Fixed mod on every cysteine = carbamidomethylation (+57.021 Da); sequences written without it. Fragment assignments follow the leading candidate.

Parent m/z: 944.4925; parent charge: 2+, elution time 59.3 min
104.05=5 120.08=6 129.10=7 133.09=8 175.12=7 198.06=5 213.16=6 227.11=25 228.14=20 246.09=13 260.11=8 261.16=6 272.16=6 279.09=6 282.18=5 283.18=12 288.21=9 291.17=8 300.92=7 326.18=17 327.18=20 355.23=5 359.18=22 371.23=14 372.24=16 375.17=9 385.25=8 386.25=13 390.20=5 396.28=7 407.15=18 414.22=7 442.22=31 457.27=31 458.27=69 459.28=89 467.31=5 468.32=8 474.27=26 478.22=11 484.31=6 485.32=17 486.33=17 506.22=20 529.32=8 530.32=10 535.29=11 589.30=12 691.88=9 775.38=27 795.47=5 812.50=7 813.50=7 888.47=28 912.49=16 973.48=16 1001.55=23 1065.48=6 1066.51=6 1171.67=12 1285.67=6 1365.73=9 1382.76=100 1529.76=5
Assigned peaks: immonium M (104.05), a2 (129.10), y1 (175.12), b3 (228.14), int GAM (260.11), y2 (288.21), b4 (359.18), int GAMM(ox) (407.15), b5-CH4SO (442.22), y4 (474.27), a5 (478.22), b5 (506.22), y5 (589.30), y12++ (691.88), y6 (775.38), y7 (888.47), prec-CH4SO++ (912.49), y8 (1001.55), y10 (1171.67), y12-NH3 (1365.73), y12 (1382.76)
Proposed sequence: VGAMM(ox)PNGLIIWDGELR [favoured, 70%]; VGAM(ox)MPNGLIIWDGELR [outside chance, 30%]
These differ only in where the modification sits.
Precursor neutral mass: 1886.970 Da

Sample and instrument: Conditions of this sample: material: bacterial cells; medium: meat simulation medium; time: exponential growth phase. Proteolysis: trypsin. Fragmentation: HCD; instrument: Q Exactive HF-X.